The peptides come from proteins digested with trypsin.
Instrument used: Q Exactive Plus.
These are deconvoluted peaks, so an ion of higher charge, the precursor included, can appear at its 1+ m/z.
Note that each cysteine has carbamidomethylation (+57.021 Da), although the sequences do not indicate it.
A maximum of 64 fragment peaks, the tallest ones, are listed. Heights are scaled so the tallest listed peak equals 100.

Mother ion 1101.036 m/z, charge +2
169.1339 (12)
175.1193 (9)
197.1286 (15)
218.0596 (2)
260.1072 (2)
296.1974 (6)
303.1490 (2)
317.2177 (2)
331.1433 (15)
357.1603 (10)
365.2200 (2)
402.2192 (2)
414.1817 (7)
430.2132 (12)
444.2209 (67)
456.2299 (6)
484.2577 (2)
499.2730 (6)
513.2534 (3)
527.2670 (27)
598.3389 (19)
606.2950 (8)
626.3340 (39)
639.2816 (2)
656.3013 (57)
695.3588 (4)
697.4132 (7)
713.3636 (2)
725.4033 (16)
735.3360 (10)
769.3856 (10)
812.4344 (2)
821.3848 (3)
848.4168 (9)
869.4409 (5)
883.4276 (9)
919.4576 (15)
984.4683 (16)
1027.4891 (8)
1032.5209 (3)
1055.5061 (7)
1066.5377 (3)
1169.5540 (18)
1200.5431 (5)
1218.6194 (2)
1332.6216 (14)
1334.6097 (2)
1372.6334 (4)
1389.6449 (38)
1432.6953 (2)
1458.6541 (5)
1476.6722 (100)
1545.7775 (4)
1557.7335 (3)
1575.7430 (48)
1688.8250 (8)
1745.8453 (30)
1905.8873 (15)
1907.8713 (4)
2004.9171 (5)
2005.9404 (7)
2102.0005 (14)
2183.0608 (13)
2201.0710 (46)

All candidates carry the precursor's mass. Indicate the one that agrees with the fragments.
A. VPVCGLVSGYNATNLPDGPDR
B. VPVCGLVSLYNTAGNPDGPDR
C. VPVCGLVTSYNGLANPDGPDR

A. Match counts for b and y ions: 26 for A, 19 for B and 17 for C.

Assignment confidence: 99%
Fragment matches:
169.13  a2
175.12  y1
197.13  b2
218.06  int CG
260.11  int VC
296.20  b3
331.14  int CGL
357.16  int PVC
414.18  int PVCG
430.21  int VCGL
444.22  y4
456.23  b4
513.25  b5
527.27  int PVCGL
598.34  a6
626.33  b6
656.30  y6
725.40  b7
769.39  y7
812.43  b8
883.43  y8
984.47  y9
1032.52  b10
1055.51  y10
1169.55  y11
1332.62  y12
1389.64  y13
1432.70  b14
1458.65  y14-H2O
1476.67  y14
1545.78  b15
1557.73  y15-H2O
1575.74  y15
1688.83  y16
1745.85  y17
1905.89  y18
2102.00  y20
2201.07  parent